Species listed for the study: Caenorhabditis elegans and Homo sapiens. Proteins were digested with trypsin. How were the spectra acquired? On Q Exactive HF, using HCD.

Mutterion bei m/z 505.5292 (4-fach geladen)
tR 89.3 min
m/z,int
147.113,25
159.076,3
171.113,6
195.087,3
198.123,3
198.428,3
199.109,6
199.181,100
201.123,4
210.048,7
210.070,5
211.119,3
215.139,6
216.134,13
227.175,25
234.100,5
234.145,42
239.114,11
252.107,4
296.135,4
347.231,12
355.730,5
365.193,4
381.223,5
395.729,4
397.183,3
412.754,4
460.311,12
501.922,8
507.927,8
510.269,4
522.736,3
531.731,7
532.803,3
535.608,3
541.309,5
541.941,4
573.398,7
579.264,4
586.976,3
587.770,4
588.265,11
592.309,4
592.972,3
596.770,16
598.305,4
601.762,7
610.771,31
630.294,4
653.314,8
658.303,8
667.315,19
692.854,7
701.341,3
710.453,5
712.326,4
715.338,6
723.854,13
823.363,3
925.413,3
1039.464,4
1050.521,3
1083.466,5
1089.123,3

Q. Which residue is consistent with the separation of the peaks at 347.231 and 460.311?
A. Observed difference: 113.080. Matching residue: leucine or isoleucine (L/I). Residue mass: 113.084.

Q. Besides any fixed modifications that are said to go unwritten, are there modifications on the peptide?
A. Nope.

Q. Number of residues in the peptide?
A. It has 18 residues.

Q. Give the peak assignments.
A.
* 147.113 = y1
* 234.145 = y2
* 347.231 = y3
* 460.311 = y4
* 573.398 = y5
* 710.453 = y6
* 355.730 = y6^2
* 412.754 = y7^2
* 541.309 = y9^2
* 692.854 = y12^2
* 507.927 = y13^3
* 227.175 = b2
* 598.305 = b11^2
* 723.854 = b13^2
* 216.134 = y2-18
* 715.338 = b13-17^2
* 199.181 = a2
* 159.076 = int(GT)
* 171.113 = int(LG)
* 201.123 = int(IS)
* 211.119 = int(TH-28)
* 239.114 = int(TH)
* 252.107 = int(NH)
* 296.135 = int(GTH)
* 365.193 = int(NHL)
* 397.183 = int(GTHT)

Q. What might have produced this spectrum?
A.
1. LILGTHTSDEQNHLLISK (very high)

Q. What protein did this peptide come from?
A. Probable histone-binding protein lin-53 (lin-53, P90916, Caenorhabditis elegans), residues 62 to 79.